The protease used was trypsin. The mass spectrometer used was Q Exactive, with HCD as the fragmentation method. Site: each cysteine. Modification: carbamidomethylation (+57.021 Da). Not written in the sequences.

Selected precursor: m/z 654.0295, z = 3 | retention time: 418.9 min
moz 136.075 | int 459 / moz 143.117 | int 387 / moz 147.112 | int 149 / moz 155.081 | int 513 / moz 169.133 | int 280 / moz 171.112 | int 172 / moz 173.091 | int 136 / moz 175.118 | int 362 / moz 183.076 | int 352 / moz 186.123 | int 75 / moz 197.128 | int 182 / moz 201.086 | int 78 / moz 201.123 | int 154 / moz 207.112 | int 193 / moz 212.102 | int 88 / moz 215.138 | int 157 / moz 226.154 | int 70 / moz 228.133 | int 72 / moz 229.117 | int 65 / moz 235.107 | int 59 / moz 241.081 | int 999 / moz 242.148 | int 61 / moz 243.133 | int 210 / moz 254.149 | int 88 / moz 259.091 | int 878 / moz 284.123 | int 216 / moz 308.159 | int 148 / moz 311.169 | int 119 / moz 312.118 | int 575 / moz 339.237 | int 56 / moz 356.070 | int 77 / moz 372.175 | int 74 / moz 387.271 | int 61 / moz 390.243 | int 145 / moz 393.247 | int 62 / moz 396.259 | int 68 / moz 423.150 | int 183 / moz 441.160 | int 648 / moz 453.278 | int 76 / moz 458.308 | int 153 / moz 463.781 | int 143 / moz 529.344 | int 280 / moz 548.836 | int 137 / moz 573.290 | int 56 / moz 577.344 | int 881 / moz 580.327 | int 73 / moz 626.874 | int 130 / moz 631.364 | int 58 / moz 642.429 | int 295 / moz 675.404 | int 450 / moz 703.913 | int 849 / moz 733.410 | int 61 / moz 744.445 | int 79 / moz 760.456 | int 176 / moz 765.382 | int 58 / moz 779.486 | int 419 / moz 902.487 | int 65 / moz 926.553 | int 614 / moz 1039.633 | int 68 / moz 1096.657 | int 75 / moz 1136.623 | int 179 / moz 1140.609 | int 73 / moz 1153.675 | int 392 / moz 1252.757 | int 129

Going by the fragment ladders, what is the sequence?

Since the precursor at m/z 654.0295 has charge 3+, its neutral mass is 1959.067 Da.

y ladder from the C-terminus, baseline water + proton = 19.018:
y1 175.118: +156.100 = R
y3 387.271: +212.153 = possibly L/I + V (order not shown)
y4 458.308: +71.037 = A
y5 529.344: +71.036 = A
y6 642.429: +113.085 = L/I
y7 779.486: +137.057 = H
y8 926.553: +147.067 = F
y9 1039.633: +113.080 = L/I
y10 1096.657: +57.024 = G
y11 1153.675: +57.018 = G
y12 1252.757: +99.082 = V
From: last y ion; to: whole peptide (MH+); difference: 707.32 = a gap of unknown composition

Beginning at a proton (1.007), read the b ions from the N-terminus:
b(n) 183.076: +182.069 = a gap of unknown composition
b(n) 312.118: +129.042 = E
b(n) 441.160: +129.042 = E

Between the cleavages of b 441.160 and y 1252.757, by the precursor mass: 267.16 = a gap of unknown composition

Sequence with mass gaps: [182.069]EE[267.16]VGGLFHLAA[212.153]R. Each L may be isoleucine.

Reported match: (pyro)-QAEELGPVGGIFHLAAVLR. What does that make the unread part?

The gap of 182.069 is (pyro)-QA, calculated 182.069.
The gap of 267.16 is LGP, calculated 267.158.
The gap of 212.153 is VL, calculated 212.152.
Calculated mass 1959.058 Da; observed 1959.067 Da.

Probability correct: 0.99
Annotated peaks:
  143.117 int. LG-28
  155.081 a2
  169.133 int. PV-28
  171.112 int. LG
  173.091 int. AE-28
  175.118 y1
  183.076 b2
  197.128 int. PV
  201.086 int. AE
  215.138 int. EL-28
  228.133 int. GGI
  241.081 int. EE-18
  242.148 int. AAV
  243.133 int. EL
  254.149 int. GPV
  259.091 int. EE
  284.123 a3
  311.169 int. GPVG
  312.118 b3
  372.175 int. EEL
  387.271 y3
  390.243 y7(2+)
  423.150 b4-18
  441.160 b4
  458.308 y4
  463.781 y8(2+)
  529.344 y5
  548.836 y10(2+)
  577.344 y11(2+)
  626.874 y12(2+)
  642.429 y6
  675.404 y13(2+)
  703.913 y14(2+)
  760.456 y15(2+)
  779.486 y7
  926.553 y8
  1039.633 y9
  1096.657 y10
  1153.675 y11
  1252.757 y12